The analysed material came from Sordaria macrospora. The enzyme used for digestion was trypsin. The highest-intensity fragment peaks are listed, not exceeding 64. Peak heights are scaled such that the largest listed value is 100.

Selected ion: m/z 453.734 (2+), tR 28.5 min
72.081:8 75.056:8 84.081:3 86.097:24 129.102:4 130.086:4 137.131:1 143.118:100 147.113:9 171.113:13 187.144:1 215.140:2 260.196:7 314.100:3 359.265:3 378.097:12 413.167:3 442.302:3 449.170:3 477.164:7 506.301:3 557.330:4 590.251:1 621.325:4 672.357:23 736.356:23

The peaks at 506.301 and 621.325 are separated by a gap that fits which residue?
The gap equals 115.024 and corresponds to aspartate (D), which has a residue mass of 115.027.

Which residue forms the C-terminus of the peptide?
The residue is lysine (K).

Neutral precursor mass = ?
Result 905.453 Da; calc: (m/z − 1.00728) × 2.

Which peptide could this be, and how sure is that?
{"GIDDM[Oxidation]VLK": "99%"}

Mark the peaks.
147.113 → y1
260.196 → y2
359.265 → y3
506.301 → y4
621.325 → y5
736.356 → y6
171.113 → b2
129.102 → y1-H2O
130.086 → y1-NH3
442.302 → y4-CH4SO
557.330 → y5-CH4SO
672.357 → y6-CH4SO
143.118 → a2
378.097 → internal-DDM[Oxidation]
477.164 → internal-DDM[Oxidation]V
72.081 → imm. V
84.081 → imm. K-NH3
86.097 → imm. L/I

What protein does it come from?
T-complex protein 1 subunit alpha (SMACR_01159, A0A8S8ZE46), residues 291 to 298.